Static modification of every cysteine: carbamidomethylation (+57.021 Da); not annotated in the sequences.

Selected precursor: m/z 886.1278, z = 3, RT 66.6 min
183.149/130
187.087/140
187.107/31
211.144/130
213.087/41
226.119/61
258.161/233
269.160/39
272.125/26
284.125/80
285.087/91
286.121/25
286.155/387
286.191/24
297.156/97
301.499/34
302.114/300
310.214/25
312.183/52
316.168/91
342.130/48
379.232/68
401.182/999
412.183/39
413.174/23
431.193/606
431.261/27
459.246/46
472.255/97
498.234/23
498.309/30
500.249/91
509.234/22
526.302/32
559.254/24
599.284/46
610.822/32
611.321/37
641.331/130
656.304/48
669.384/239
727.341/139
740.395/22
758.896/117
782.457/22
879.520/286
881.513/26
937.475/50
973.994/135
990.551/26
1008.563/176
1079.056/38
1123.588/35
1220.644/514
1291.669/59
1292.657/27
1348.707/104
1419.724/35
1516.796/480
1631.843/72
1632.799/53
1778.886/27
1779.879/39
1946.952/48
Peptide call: VWDVPLPAFDPAGAPDEPLPLFHR
Confidence: 99%
PTMs: none
Calculated monoisotopic mass: 2655.3486 Da
Bonds covered: 18 of 23
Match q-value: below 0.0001
Order taken from the database: V1-W2, P5-L6, P7-A8, P20-L21, H23-R24
Fragment assignments:
312.183 → y2
459.246 → y3
669.384 → y5
782.457 → y6
879.520 → y7
1008.563 → y8
1123.588 → y9
1220.644 → y10
610.822 → y10^2+
1291.669 → y11
1348.707 → y12
1419.724 → y13
1516.796 → y14
758.896 → y14^2+
1631.843 → y15
1778.886 → y16
1946.952 → y18
973.994 → y18^2+
1079.056 → y20^2+
286.155 → b2
401.182 → b3
500.249 → b4
990.551 → y8-H2O
258.161 → a2
472.255 → a4
183.149 → internal PL-CO
211.144 → internal PL
213.087 → internal DP
226.119 → internal PAG
284.125 → internal DPA
297.156 → internal PAGA
302.114 → internal WD
310.214 → internal VPL
316.168 → internal PAF
342.130 → internal PDE
379.232 → internal PLPA
431.193 → internal PAFD
498.234 → internal WDVP
509.234 → internal PAGAPD
526.302 → internal PLPAF
599.284 → internal PAFDPA
641.331 → internal PLPAFD
611.321 → y10^2+ M+1
1779.879 → y16 M+1

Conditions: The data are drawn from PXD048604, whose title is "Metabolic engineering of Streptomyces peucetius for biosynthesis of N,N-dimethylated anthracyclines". Source species: Streptomyces peucetius subsp. caesius. Protease for the digest: trypsin. Peptides were fragmented with HCD and the spectra were recorded on Q Exactive HF.